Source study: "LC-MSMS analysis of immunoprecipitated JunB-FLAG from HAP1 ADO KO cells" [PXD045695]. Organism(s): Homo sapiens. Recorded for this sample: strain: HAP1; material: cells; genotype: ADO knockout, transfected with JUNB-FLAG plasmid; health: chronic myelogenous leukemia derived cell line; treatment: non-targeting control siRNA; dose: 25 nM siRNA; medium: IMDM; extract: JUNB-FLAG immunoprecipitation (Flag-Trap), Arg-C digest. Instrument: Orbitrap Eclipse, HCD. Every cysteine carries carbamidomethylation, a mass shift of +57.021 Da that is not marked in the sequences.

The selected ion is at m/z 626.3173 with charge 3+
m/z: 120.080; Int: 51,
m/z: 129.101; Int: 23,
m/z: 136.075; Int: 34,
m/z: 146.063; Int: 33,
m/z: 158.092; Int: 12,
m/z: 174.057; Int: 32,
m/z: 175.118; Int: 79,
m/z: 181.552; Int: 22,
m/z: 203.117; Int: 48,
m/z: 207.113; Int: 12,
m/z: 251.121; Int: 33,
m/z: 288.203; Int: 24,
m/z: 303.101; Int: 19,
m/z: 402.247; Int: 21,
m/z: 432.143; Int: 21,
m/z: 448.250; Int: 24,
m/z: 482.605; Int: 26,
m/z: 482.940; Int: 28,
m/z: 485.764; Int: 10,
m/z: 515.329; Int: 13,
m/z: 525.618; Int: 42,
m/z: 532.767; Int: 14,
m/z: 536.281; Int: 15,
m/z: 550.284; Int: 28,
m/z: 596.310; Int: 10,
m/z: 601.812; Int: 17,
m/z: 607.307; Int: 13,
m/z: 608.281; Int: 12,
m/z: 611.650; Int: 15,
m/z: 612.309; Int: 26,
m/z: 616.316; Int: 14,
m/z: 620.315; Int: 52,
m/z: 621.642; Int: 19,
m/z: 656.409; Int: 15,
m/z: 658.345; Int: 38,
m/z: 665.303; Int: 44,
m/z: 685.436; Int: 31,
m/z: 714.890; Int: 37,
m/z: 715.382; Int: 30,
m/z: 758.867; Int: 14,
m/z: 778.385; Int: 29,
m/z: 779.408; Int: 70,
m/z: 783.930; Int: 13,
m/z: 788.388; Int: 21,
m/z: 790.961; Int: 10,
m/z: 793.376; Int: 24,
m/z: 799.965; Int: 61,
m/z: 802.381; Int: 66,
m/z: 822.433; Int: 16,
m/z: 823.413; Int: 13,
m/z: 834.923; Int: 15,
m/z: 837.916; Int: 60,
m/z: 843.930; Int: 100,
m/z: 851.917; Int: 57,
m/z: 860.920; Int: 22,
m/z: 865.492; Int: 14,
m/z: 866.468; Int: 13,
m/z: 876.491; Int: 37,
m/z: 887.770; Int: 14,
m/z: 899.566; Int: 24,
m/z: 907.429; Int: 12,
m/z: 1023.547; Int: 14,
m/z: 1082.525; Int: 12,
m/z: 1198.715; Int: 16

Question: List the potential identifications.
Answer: (+42.01)-MEELLRRELGCSSVR
Estimated probability: 99%
Lower-ranked matches: none

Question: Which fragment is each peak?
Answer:
a1 146.06
y1-17 158.09
b1 174.06
y1 175.12
b2 303.10
b3 432.14
y4 448.25
y12^3+ 482.61
y12^3+ isotope 482.94
b7^2+ 485.76
y13^3+ 525.62
b8^2+ 550.28
y10-17^2+ 601.81
y5 608.28
parent-18^3+ 620.32
y11-17^2+ 658.35
y6 665.30
y12-17^2+ 714.89
b12^2+ 758.87
y7 778.39
y13-17^2+ 779.41
b13-18^2+ 793.38
b13^2+ 802.38
y14-17^2+ 843.93
b14^2+ 851.92
y8 907.43
b8-17 1082.53